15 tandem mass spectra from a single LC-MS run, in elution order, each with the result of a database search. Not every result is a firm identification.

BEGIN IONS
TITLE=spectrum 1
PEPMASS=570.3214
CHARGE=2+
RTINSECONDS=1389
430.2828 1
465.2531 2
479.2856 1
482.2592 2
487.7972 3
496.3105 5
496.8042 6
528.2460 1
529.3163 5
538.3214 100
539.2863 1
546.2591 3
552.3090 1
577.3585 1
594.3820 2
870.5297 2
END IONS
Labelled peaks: 546.2591 y5; 465.2531 y8^2; 594.3820 b5; 487.7972 b9^2; 482.2592 y5-CH4SO; 528.2460 y5-H2O; 577.3585 b5-NH3; 870.5297 b8-NH3; 479.2856 b9-NH3^2; 538.3214 precursor-CH4SO^2
Candidates, best first: {"LPRRAPPVSM[+15.9949]": 0.90}
Modified residues: oxidation on M10
Matched intensity: 86%
Observed mass: 1138.628 Da

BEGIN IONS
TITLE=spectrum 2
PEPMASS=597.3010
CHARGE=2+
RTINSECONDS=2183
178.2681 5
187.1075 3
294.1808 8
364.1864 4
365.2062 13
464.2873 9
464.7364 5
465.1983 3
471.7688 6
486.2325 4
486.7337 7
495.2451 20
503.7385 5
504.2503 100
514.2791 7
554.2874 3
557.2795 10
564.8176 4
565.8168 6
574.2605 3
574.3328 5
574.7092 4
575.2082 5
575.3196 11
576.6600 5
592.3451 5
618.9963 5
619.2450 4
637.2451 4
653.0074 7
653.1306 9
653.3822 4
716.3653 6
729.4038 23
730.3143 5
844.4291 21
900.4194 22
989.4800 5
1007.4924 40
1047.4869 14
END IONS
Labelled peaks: 294.1808 y2; 464.2873 y4; 592.3451 y5; 729.4038 y6; 365.2062 y6^2; 844.4291 y7; 1007.4924 y8; 504.2503 y8^2; 187.1075 b2; 465.1983 b4; 730.3143 b6; 900.4194 b8; 1047.4869 b9; 575.3196 y5-NH3; 989.4800 y8-H2O; 495.2451 y8-H2O^2
Candidates, best first: {"SVYDHQGIFK": 0.99}
Modified residues: none
Matched intensity: 71%
Observed mass: 1192.587 Da

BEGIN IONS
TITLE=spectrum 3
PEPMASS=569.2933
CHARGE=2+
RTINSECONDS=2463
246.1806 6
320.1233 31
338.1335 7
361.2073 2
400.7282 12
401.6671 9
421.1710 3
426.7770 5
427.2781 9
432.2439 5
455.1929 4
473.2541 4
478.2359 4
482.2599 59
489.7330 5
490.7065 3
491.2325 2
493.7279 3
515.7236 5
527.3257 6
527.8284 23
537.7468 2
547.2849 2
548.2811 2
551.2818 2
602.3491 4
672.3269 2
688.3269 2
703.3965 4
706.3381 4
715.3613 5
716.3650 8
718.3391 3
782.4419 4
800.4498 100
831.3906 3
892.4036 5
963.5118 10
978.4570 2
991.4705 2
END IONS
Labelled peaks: 246.1806 y2; 361.2073 y3; 432.2439 y4; 602.3491 y6; 703.3965 y7; 800.4498 y8; 400.7282 y8^2; 963.5118 y9; 482.2599 y9^2; 338.1335 b3; 706.3381 b7; 892.4036 b9; 991.4705 b10; 782.4419 y8-H2O; 473.2541 y9-H2O^2; 320.1233 b3-H2O; 688.3269 b7-H2O
Candidates, best first: {"SSYPTGLADVK": 0.99}
Modified residues: none
Matched intensity: 69%
Observed mass: 1136.572 Da

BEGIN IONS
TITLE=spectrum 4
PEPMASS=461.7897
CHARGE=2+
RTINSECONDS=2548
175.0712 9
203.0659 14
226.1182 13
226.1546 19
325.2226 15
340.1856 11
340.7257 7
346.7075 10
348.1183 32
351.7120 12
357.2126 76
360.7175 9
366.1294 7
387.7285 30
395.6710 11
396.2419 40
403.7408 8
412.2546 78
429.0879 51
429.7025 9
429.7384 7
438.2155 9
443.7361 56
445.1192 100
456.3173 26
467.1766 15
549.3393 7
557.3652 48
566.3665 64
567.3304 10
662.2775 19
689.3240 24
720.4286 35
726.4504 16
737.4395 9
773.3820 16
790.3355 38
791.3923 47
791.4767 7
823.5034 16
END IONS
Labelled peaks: 357.2126 y3; 726.4504 y6; 823.5034 y7; 412.2546 y7^2; 325.2226 b3; 566.3665 b5; 791.4767 b7; 396.2419 b7^2; 340.1856 y3-NH3; 403.7408 y7-NH3^2; 549.3393 b5-NH3; 387.7285 b7-NH3^2
Candidates, best first: {"VPKLQPQI": 0.99}
Modified residues: none
Matched intensity: 36%
Observed mass: 921.565 Da
Looks chimeric with: DSYTPKVI, charge 2, m/z 461.75; its peaks: 203.0659 b2; 366.1294 b3; 456.3173 y4; 467.1766 b4; 557.3652 y5; 720.4286 y6; 791.3923 b7

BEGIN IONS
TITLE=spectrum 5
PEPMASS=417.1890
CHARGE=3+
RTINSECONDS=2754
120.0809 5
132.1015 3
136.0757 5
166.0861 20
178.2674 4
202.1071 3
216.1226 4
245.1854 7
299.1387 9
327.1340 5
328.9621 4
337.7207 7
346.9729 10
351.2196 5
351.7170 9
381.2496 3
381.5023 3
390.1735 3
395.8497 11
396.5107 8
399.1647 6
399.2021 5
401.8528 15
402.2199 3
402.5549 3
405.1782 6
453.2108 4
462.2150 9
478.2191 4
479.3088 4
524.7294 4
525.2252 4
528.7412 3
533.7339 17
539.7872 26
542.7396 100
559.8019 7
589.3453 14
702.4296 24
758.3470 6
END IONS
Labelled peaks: 166.0861 y1; 462.2150 y7^2; 327.1340 b2; 478.2191 b7^2; 542.7396 b8^2; 453.2108 y7-H2O^2; 533.7339 b8-H2O^2; 299.1387 a2; 120.0809 immonium F; 136.0757 immonium Y
Candidates, best first: {"YYDKHFTEF": 0.90}
Modified residues: none
Matched intensity: 45%
Observed mass: 1248.545 Da

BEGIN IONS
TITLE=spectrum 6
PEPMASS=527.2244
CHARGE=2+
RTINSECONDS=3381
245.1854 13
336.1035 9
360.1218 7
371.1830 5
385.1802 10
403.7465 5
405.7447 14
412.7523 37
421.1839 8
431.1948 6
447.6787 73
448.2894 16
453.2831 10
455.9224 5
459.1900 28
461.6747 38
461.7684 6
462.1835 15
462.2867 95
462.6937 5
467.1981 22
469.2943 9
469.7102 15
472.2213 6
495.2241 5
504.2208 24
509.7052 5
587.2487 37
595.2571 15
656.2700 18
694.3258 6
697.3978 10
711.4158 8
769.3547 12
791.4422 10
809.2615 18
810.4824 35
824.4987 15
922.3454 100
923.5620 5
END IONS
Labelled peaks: 467.1981 y4; 595.2571 y5; 694.3258 y6; 360.1218 b3; 459.1900 b4; 587.2487 b5; 431.1948 a4; 495.2241 precursor-CH4SO^2
Candidates, best first: {"PM[+15.9949]DVQTCIM": 0.90}
Modified residues: oxidation on M2
Matched intensity: 16%
Observed mass: 1052.434 Da

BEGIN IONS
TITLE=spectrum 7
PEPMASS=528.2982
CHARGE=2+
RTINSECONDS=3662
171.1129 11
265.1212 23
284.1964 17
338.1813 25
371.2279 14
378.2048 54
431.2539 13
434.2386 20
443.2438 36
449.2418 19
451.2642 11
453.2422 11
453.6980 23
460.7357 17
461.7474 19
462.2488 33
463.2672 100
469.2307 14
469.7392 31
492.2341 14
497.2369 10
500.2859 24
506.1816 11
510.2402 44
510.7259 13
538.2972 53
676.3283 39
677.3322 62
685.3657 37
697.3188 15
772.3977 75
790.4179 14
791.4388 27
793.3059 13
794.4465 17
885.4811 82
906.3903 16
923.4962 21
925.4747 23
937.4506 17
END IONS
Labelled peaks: 338.1813 y2; 451.2642 y3; 538.2972 y4; 685.3657 y5; 772.3977 y6; 885.4811 y7; 443.2438 y7^2; 171.1129 b2; 284.1964 b3; 371.2279 b4; 434.2386 y3-NH3; 500.2859 b5-H2O
Candidates, best first: {"AVLSFSLYR": 0.99}
Modified residues: none
Matched intensity: 36%
Observed mass: 1054.582 Da

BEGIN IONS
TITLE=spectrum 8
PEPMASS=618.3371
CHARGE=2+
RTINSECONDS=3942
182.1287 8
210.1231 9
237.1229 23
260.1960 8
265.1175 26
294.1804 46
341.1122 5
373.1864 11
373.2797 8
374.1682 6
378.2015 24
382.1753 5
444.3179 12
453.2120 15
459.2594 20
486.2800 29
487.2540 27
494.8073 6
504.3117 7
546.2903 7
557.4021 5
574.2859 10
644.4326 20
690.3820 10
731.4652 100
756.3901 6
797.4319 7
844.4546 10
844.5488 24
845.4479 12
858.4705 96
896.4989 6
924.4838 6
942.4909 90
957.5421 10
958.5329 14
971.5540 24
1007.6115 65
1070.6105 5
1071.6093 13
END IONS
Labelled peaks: 294.1804 y2; 690.3820 y6; 858.4705 y8; 971.5540 y9; 486.2800 y9^2; 265.1175 b2; 378.2015 b3; 546.2903 b5; 942.4909 b9; 924.4838 b9-H2O; 237.1229 a2
Candidates, best first: {"TYLPAPEGLKF": 0.90}
Modified residues: none
Matched intensity: 46%
Observed mass: 1234.660 Da
Looks chimeric with: QVYISSLALLK, charge 2, m/z 617.87; its peaks: 260.1960 y2; 373.2797 y3; 444.3179 y4; 557.4021 y5; 644.4326 y6; 731.4652 y7; 844.5488 y8; 1007.6115 y9

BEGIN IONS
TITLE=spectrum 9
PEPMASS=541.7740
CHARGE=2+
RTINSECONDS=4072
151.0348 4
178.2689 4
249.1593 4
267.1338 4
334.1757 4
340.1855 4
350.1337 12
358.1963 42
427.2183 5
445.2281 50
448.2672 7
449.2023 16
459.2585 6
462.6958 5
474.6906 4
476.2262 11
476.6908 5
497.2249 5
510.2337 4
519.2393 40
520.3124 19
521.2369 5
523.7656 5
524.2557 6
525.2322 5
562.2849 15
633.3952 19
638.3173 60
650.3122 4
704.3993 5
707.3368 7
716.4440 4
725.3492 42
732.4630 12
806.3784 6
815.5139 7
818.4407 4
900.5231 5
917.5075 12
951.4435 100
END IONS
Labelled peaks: 358.1963 y3; 445.2281 y4; 525.2322 b4; 638.3173 b5; 725.3492 b6; 951.4435 b8; 340.1855 y3-H2O; 427.2183 y4-H2O; 707.3368 b6-H2O; 334.1757 a3
Candidates, best first: {"TPYYLSPEI": 0.99}
Modified residues: none
Matched intensity: 55%
Observed mass: 1081.533 Da

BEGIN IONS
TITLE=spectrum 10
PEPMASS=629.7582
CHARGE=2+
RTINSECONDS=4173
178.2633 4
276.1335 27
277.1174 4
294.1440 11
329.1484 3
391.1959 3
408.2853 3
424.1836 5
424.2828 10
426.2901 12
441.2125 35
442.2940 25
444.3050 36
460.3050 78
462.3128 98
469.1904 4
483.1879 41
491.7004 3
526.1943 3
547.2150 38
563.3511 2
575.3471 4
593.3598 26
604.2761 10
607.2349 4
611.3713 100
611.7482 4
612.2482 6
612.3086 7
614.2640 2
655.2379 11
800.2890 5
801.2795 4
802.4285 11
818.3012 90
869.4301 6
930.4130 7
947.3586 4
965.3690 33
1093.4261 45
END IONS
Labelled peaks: 294.1440 y2; 441.2125 y3; 604.2761 y4; 526.1943 b4; 655.2379 b5; 818.3012 b6; 965.3690 b7; 1093.4261 b8; 276.1335 y2-H2O; 277.1174 y2-NH3; 424.1836 y3-NH3; 800.2890 b6-H2O; 801.2795 b6-NH3; 947.3586 b7-H2O
Candidates, best first: {"QYSM[+15.9949]EYFQF": 0.99}
Modified residues: oxidation on M4
Matched intensity: 35%
Observed mass: 1257.502 Da

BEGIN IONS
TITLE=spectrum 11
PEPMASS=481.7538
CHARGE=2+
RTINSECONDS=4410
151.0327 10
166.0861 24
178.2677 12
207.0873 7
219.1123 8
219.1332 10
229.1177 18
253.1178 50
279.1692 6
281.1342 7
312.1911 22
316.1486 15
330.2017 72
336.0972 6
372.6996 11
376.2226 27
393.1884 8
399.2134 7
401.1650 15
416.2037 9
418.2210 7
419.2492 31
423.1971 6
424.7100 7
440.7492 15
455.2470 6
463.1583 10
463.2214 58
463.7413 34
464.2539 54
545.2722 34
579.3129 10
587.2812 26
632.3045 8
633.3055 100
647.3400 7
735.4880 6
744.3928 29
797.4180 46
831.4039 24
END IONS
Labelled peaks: 166.0861 y1; 279.1692 y2; 376.2226 y3; 647.3400 y6; 744.3928 y7; 219.1123 b2; 587.2812 b6; 797.4180 b8; 579.3129 int. PPSSPL
Candidates, best first: {"AFPPSSPLF": 0.99}
Modified residues: none
Matched intensity: 21%
Observed mass: 961.493 Da

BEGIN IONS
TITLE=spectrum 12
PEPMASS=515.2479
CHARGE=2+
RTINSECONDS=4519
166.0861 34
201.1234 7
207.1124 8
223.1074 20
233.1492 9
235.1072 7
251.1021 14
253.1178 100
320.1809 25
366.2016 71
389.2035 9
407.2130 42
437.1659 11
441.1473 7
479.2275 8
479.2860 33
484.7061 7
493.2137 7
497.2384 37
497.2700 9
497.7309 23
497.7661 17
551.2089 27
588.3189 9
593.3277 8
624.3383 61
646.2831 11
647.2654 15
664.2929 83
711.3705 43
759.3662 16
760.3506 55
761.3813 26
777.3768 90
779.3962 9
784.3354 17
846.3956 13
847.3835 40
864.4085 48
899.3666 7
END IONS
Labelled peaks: 166.0861 y1; 253.1178 y2; 366.2016 y3; 479.2860 y4; 593.3277 y5; 779.3962 y7; 251.1021 b2; 437.1659 b4; 551.2089 b5; 664.2929 b6; 777.3768 b7; 864.4085 b8; 235.1072 y2-H2O; 761.3813 y7-H2O; 646.2831 b6-H2O; 647.2654 b6-NH3; 759.3662 b7-H2O; 760.3506 b7-NH3; 846.3956 b8-H2O; 847.3835 b8-NH3; 223.1074 a2; 201.1234 int. LS
Candidates, best first: {"SYADNILSF": 0.99}
Modified residues: none
Matched intensity: 68%
Observed mass: 1028.481 Da

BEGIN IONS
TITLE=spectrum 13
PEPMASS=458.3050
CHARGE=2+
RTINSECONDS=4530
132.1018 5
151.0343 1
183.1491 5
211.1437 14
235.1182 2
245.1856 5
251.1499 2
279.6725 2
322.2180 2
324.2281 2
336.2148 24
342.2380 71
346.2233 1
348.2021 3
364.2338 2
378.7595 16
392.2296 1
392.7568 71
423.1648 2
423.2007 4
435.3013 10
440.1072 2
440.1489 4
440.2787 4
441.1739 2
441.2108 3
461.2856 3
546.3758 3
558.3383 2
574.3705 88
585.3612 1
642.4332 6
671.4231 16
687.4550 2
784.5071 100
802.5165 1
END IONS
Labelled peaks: 132.1018 y1; 245.1856 y2; 342.2380 y3; 802.5165 y7; 211.1437 b2; 348.2021 b3; 461.2856 b4; 574.3705 b5; 671.4231 b6; 336.2148 b6^2; 784.5071 b7; 392.7568 b7^2; 324.2281 y3-H2O; 183.1491 a2; 546.3758 a5; 235.1182 int. PH; 251.1499 int. HI; 364.2338 int. HIL; 558.3383 int. PHILP
Candidates, best first: {"LPHILPLL": 0.55, "LPHLLPLL": 0.35, "LHLPLPLL": 0.10}
Observed mass: 914.595 Da

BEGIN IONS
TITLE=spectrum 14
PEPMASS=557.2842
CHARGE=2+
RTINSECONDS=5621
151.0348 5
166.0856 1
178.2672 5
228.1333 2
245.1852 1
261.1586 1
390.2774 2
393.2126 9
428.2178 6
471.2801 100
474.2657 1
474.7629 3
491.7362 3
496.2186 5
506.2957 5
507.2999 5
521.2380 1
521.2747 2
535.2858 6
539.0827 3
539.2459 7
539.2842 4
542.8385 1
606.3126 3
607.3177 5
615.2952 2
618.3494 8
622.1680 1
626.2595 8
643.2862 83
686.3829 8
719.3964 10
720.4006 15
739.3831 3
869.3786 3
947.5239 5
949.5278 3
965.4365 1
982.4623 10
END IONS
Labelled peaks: 245.1852 y2; 471.2801 y4; 618.3494 y5; 496.2186 b4; 643.2862 b5; 869.3786 b7; 982.4623 b8; 626.2595 b5-NH3; 965.4365 b8-NH3; 615.2952 a5
Candidates, best first: {"AYFNFPELL": 0.99}
Modified residues: none
Matched intensity: 64%
Observed mass: 1112.554 Da
Looks chimeric with: LYTDIINIF, charge 2, m/z 556.31; its peaks: 166.0856 y1; 393.2126 y3; 506.2957 y4; 606.3126 b5; 719.3964 b6

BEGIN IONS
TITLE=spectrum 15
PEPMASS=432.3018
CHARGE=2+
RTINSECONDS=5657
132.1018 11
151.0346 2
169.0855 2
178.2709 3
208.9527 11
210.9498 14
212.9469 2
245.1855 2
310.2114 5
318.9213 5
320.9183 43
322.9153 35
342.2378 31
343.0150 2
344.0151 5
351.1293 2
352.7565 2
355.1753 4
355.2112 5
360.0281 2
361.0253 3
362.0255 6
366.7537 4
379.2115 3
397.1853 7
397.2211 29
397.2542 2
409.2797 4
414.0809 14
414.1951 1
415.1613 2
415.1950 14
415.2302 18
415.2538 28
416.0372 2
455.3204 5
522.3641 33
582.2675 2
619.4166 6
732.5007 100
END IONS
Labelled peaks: 132.1018 y1; 245.1855 y2; 342.2378 y3; 455.3204 y4; 310.2114 b3; 409.2797 b4; 522.3641 b5; 619.4166 b6; 732.5007 b7
Candidates, best first: {"LPVVLPLL": 0.45, "VPLVLPLL": 0.45}
Observed mass: 862.589 Da

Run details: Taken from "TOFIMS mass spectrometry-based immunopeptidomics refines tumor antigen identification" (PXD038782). Source species: Homo sapiens. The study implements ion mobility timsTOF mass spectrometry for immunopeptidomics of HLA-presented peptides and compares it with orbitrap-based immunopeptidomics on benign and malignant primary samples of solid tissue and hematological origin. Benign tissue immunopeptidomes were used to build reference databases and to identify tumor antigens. Experimental condition: extract: HLA ligand immunoaffinity purification; method: Orbitrap Fusion Lumos DDA. There was no protease digestion in this experiment. The method of fragmentation was CID.